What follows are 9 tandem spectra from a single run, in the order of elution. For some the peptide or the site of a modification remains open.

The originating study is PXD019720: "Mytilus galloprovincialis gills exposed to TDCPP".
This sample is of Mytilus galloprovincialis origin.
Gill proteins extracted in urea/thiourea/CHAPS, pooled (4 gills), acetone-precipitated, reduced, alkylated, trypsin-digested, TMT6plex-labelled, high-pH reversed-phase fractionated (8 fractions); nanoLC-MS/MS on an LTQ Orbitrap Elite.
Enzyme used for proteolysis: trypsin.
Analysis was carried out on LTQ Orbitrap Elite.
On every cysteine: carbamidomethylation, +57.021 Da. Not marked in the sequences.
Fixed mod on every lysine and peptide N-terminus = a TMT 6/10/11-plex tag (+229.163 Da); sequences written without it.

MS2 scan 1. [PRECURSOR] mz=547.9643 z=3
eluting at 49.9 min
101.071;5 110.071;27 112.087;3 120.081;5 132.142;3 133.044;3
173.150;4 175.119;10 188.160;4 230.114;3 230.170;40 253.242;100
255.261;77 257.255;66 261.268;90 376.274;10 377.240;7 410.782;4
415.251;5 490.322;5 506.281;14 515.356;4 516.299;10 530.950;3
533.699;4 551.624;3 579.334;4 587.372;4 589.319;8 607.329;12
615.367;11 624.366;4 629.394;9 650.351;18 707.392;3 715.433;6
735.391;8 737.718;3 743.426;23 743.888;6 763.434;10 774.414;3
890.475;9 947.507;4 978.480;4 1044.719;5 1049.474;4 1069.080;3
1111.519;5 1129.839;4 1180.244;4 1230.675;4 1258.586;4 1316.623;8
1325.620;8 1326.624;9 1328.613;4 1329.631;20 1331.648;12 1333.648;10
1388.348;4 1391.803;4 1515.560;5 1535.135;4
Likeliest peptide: FETQTCNKR
How sure: highly likely
Chemical formula: C64[13C]8H118N18[15N]2O21S
Share of listed intensity explained: 18%
Explained peaks:
mz,ion
101.071,Q immonium
112.087,R-NH3 immonium
120.081,F immonium
133.044,C(cam) immonium
175.119,y1+
230.170,tag ion
377.240,b1+
506.281,b2+
515.356,y2-NH3+
579.334,a3+
589.319,b3-H2O+
607.329,b3+
629.394,y3-NH3+
707.392,a4+
735.391,b4+
890.475,y5-NH3+

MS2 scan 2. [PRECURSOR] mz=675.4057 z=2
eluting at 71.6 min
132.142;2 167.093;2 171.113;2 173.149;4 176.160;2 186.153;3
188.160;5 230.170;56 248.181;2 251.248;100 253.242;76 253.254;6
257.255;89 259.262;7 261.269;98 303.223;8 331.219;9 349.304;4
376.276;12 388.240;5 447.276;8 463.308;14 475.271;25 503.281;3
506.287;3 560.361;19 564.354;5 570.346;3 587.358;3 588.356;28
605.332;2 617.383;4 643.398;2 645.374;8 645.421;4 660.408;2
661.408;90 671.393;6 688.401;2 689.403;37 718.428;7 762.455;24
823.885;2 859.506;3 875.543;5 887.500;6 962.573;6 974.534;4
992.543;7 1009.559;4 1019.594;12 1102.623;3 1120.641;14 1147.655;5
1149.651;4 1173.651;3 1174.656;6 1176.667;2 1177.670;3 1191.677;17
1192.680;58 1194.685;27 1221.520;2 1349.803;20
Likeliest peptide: TGSLTPTSK
How sure: almost certain
Chemical formula: C53[13C]8H106N12[15N]2O19
Share of listed intensity explained: 40%
Explained peaks:
mz,ion
230.170,tag ion
303.223,a1+
331.219,b1+
376.276,y1+
388.240,b2+
447.276,a3+
463.308,y2+
475.271,b3+
560.361,a4+
564.354,y3+
570.346,b4-H2O+
588.356,b4+
643.398,y4-H2O+
661.408,y4+
671.393,b5-H2O+
689.403,b5+
762.455,y5+
859.506,a7+
875.543,y6+
887.500,b7+
962.573,y7+
974.534,b8+
1019.594,y8+
1349.803,prec+

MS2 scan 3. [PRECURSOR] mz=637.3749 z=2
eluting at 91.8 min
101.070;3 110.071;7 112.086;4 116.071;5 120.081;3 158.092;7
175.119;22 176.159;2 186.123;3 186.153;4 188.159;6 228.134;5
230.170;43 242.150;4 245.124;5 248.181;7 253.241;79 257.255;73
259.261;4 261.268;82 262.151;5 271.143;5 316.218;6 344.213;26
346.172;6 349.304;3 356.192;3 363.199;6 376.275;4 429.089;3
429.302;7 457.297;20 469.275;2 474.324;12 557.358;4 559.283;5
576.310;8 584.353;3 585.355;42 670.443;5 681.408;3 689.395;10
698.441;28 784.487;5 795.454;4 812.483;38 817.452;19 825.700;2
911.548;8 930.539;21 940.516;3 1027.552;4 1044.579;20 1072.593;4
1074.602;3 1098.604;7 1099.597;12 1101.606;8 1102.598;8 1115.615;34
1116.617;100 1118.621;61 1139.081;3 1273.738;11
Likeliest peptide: NLQLNVTSR
How sure: almost certain
Chemical formula: C51[13C]4H97N16[15N]O17
Share of listed intensity explained: 39%
Explained peaks:
mz,ion
101.070,Q immonium
112.086,R-NH3 immonium
158.092,y1-NH3+
175.119,y1+
230.170,tag ion
245.124,y2-NH3+
262.151,y2+
316.218,a1+
344.213,b1+
346.172,y3-NH3+
356.192,int. QLN
363.199,y3+
429.302,a2+
457.297,b2+
469.275,int. LQLN
557.358,a3+
559.283,y5-NH3+
576.310,y5+
585.355,b3+
670.443,a4+
681.408,b4-NH3+
689.395,y6+
698.441,b4+
784.487,a5+
795.454,b5-NH3+
812.483,b5+
817.452,y7+
911.548,b6+
930.539,y8+
1273.738,prec+

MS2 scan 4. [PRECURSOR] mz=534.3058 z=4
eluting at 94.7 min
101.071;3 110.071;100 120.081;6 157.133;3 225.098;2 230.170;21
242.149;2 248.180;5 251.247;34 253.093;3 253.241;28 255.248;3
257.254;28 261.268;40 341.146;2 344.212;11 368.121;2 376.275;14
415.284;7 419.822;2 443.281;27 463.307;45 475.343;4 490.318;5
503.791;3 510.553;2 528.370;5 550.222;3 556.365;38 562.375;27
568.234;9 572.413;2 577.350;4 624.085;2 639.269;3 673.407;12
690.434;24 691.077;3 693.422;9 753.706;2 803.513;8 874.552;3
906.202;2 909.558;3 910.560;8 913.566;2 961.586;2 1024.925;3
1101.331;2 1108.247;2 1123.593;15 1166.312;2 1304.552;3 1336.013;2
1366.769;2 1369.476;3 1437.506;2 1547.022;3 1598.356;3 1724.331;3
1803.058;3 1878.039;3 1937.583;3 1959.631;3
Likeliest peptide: NVLHTVDDHAIQVSK
How sure: almost certain
Chemical formula: C88[13C]8H158N24[15N]2O28
Share of listed intensity explained: 60%
Explained peaks:
mz,ion
101.071,Q immonium
110.071,H immonium
225.098,int. DH-CO
230.170,tag ion
242.149,int. IQ
253.093,int. DH
344.212,b1+
368.121,int. DDH
376.275,y1+
415.284,a2+
443.281,b2+
463.307,y2+
528.370,a3+
556.365,b3+
562.375,y3+
673.407,y4-NH3+
690.434,y4+
693.422,b4+
803.513,y5+
874.552,y6+
1123.593,b8+

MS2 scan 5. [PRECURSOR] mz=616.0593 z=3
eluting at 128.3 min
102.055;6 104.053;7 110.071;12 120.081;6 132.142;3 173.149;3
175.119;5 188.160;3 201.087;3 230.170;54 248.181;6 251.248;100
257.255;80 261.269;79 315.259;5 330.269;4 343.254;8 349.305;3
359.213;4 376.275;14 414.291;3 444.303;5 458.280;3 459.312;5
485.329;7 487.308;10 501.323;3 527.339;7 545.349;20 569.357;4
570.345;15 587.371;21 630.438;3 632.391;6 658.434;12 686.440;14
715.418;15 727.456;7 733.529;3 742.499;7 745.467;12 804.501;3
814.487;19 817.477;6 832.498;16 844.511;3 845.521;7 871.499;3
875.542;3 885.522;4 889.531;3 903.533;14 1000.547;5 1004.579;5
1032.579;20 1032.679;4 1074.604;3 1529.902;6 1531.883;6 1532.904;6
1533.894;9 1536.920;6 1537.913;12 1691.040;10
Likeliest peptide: GLSIDVGEIKK
How sure: highly likely
Chemical formula: C75[13C]12H151N16[15N]3O23
Share of listed intensity explained: 18%
Explained peaks:
mz,ion
102.055,E immonium
230.170,tag ion
376.275,y1+
459.312,a3+
487.308,b3+
715.418,b5+
733.529,y2+
814.487,b6+
871.499,b7+
1000.547,b8+
1032.679,y5+

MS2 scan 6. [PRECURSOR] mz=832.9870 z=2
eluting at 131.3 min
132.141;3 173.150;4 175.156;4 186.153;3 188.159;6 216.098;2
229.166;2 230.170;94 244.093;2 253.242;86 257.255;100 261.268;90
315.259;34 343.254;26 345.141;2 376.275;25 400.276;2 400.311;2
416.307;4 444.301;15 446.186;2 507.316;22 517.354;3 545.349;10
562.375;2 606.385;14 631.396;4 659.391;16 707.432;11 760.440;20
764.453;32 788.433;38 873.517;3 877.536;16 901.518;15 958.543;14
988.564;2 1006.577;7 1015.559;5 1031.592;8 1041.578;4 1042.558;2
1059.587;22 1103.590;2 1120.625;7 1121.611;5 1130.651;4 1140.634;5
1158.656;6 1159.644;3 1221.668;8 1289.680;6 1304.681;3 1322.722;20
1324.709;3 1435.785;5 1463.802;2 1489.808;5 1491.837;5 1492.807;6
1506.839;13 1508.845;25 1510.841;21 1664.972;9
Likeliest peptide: ITTNELGTVMK
How sure: almost certain
Chemical formula: C67[13C]8H131N15[15N]2O22S
Share of listed intensity explained: 56%
Explained peaks:
mz,ion
216.098,int. TN
230.170,tag ion
244.093,int. NE
315.259,a1+
343.254,b1+
345.141,int. TNE
376.275,y1+
416.307,a2+
444.301,b2+
446.186,int. TTNE
507.316,y2+
517.354,a3+
545.349,b3+
606.385,y3+
631.396,a4+
659.391,b4+
707.432,y4+
760.440,a5+
764.453,y5+
788.433,b5+
873.517,a6+
877.536,y6+
901.518,b6+
958.543,b7+
988.564,y7-H2O+
1006.577,y7+
1031.592,a8+
1041.578,b8-H2O+
1042.558,b8-NH3+
1059.587,b8+
1103.590,y8-NH3+
1120.625,y8+
1158.656,b9+
1221.668,y9+
1322.722,y10+
1664.972,prec+

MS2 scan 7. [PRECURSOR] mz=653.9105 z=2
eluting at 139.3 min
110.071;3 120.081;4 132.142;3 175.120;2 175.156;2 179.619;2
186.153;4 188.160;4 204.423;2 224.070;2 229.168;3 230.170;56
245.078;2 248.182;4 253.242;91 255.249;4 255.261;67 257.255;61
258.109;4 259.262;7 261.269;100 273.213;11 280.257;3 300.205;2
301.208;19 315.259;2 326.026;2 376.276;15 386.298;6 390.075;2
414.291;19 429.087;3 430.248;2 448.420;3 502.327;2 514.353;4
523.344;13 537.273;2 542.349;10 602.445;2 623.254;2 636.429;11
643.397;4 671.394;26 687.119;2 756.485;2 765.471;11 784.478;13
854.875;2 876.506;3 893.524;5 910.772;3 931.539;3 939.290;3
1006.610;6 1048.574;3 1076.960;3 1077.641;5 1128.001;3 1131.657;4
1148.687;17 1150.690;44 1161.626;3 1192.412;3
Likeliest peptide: ALQEIFK
How sure: more likely than not
Alternative assignments: ALQEFIK (less likely)
Explained peaks for the leading candidate:
mz,ion
120.081,F immonium
230.170,tag ion
273.213,a1+
301.208,b1+
376.276,y1+
386.298,a2+
414.291,b2+
514.353,a3+
523.344,y2+
542.349,b3+
636.429,y3+
643.397,a4+
671.394,b4+
756.485,a5+
765.471,y4+
784.478,b5+
876.506,y5-NH3+
893.524,y5+
931.539,b6+
1006.610,y6+

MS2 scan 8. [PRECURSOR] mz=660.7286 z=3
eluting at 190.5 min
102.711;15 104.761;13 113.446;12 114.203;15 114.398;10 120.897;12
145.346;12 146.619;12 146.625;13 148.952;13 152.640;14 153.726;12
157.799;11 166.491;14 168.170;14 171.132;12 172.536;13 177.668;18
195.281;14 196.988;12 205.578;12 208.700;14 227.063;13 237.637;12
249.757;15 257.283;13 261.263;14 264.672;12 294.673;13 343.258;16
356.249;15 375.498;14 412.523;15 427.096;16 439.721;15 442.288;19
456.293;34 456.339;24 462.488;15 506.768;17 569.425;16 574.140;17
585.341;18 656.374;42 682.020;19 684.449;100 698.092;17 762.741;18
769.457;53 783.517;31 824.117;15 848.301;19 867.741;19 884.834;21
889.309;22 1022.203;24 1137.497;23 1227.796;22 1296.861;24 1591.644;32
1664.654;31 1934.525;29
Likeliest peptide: LILDVGSGGGIIAEPLAR
How sure: almost certain
Chemical formula: C86[13C]4H155N22[15N]O26
Share of listed intensity explained: 28%
Explained peaks:
mz,ion
343.258,b1+
456.293,y4+
456.339,b2+
569.425,b3+
585.341,y5+
656.374,y6+
684.449,b4+
769.457,y7+
783.517,b5+

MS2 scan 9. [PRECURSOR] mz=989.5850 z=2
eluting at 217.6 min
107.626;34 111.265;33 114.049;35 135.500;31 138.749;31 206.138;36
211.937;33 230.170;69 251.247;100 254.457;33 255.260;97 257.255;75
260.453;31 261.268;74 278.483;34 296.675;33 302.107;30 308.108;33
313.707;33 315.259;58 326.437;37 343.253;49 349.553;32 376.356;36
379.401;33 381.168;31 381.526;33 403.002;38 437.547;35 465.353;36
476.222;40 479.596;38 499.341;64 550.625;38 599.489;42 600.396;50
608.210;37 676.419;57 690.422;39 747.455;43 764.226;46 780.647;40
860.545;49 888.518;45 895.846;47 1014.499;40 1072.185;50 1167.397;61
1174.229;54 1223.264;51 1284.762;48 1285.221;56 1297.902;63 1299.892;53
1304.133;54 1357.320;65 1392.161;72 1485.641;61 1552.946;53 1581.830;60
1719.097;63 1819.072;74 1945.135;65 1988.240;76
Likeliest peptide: IVGTFIEVVDNVSK
How sure: highly likely
Chemical formula: C85[13C]8H154N18[15N]2O26
Share of listed intensity explained: 16%
Explained peaks:
mz,ion
230.170,tag ion
315.259,a1+
343.253,b1+
499.341,b3+
600.396,b4+
676.419,y4+
747.455,b5+
860.545,b6+
1284.762,b10-H2O+